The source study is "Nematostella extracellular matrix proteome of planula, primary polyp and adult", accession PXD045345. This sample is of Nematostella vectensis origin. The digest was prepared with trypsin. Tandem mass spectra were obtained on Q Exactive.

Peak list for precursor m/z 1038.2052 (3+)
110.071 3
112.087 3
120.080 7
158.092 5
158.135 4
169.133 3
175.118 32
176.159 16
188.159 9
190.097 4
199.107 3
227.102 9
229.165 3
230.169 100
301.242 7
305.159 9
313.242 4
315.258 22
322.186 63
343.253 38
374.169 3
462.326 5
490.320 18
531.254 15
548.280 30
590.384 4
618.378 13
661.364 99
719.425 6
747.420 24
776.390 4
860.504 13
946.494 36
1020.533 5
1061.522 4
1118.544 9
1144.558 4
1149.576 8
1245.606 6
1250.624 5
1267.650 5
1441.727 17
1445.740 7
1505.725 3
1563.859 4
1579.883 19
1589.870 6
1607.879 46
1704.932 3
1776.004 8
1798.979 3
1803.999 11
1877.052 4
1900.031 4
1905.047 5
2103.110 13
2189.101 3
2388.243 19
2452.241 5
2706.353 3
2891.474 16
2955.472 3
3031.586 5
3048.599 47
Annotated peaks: 175.118: y1 +R, 322.186: y2 +F, 548.280: y4 +PE, 661.364: y5 +I, 776.390: y6 +D, 946.494: y8 +GL, 1061.522: y9 +D, 1505.725: y13, 343.253: b1 +(tmt)-L, 490.320: b2 +F, 618.378: b3 +Q, 747.420: b4 +E, 860.504: b5 +I, 1020.533: b6 +C(cam), 1149.576: b7 +E, 1250.624: b8 +T, 1607.879: b9 +K(tmt), 1704.932: b10 +P, 1803.999: b11 +V, 1905.047: b12 +T, 2452.241: b17, 158.092: y1-NH3, 305.159: y2-NH3, 531.254: y4-NH3, 1144.558: y10-CH4SO, 1245.606: y11-CH4SO, 1441.727: y13-CH4SO, 1798.979: y14-CH4SO, 1900.031: y15-CH4SO, 2189.101: y17-CH4SO, 1118.544: y17-NH3^2+, 2706.353: y21-CH4SO, 1589.870: b9-H2O, 2103.110: b14-CH4SO, 2388.243: b17-CH4SO, 315.258: a1, 462.326: a2, 590.384: a3, 719.425: a4, 1579.883: a9, 1776.004: a11, 1877.052: a12, 199.107: internal-PE-CO, 227.102: internal-PE, 374.169: internal-PEF, 112.087: immonium R-NH3, 120.080: immonium F, 230.169: whole tag
Proposed peptides:
* (tmt)-LFQEIC(cam)ETK(tmt)PVTM(ox)DGLDIPEFR [0.99]
Mods: a TMT 6/10/11-plex tag on the N-terminus, carbamidomethylation on C6, a TMT 6/10/11-plex tag on K9 and oxidation on M13
Calculated mass: 3111.6026 Da
Precursor error: -2.8 ppm
Share of listed intensity explained: 85%
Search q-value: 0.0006
From protein: G domain-containing protein (NEMVEDRAFT_v1g198845, A7RLH3)
Location: 11-32
Protein's organism: Nematostella vectensis
Observed mass: 3111.594 Da